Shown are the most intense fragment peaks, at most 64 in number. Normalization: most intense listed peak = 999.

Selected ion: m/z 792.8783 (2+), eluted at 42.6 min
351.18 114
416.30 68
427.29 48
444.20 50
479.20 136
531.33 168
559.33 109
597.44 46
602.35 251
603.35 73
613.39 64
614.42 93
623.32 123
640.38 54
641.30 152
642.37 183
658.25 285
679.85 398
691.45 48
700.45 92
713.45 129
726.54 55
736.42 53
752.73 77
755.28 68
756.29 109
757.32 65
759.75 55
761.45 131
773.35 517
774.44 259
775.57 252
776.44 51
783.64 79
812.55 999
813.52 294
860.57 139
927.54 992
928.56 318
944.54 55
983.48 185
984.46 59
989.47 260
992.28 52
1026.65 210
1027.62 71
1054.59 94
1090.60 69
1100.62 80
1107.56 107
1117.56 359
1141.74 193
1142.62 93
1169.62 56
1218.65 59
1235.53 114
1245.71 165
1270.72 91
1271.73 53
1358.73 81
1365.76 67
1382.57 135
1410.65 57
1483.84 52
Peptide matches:
* ANEEDVDPIADQIR (0.99)
Elemental formula: C65H105N19O27; Theoretical neutral mass: 1583.7427 Da; Error: -0.4 ppm; Explained intensity: 61%; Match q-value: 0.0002; Neutral mass: 1583.742 Da; Residues whose order the peaks leave open: A1-N2, P8-I9, Q12-I13
Peak assignments: b4-17 (427.29) | b4 (444.20) | y4 (531.33) | b5 (559.33) | y5 (602.35) | y5 M+1 (603.35) | b6-18 (640.38) | b6-17 (641.30) | b6 (658.25) | y12-18^2+ (691.45) | y12^2+ (700.45) | b7-18 (755.28) | b7-17 (756.29) | b7-17 M+1 (757.32) | b7 (773.35) | b7 M+1 (774.44) | y7 (812.55) | y7 M+1 (813.52) | y8 (927.54) | y8 M+1 (928.56) | b9 (983.48) | b9 M+1 (984.46) | y9 (1026.65) | y9 M+1 (1027.62) | b10 (1054.59) | y10 (1141.74) | y10 M+1 (1142.62) | b11 (1169.62) | y11 (1270.72) | y11 M+1 (1271.73) | b13 (1410.65)

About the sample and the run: Sample details: run type: fraction series; organism: Methanosaeta and Candidatus Velamenicoccus archaeovorus (enrichment culture); material: cells; medium: methanogenic medium with limonene as carbon source; extract: 10 000 S pellet (10kS cells); fraction: gel slice 01. Proteins were digested with trypsin. Acquisition details: instrument LTQ Orbitrap Velos, fragmentation CID. MS2 resolution: low (0.5 m/z tolerance).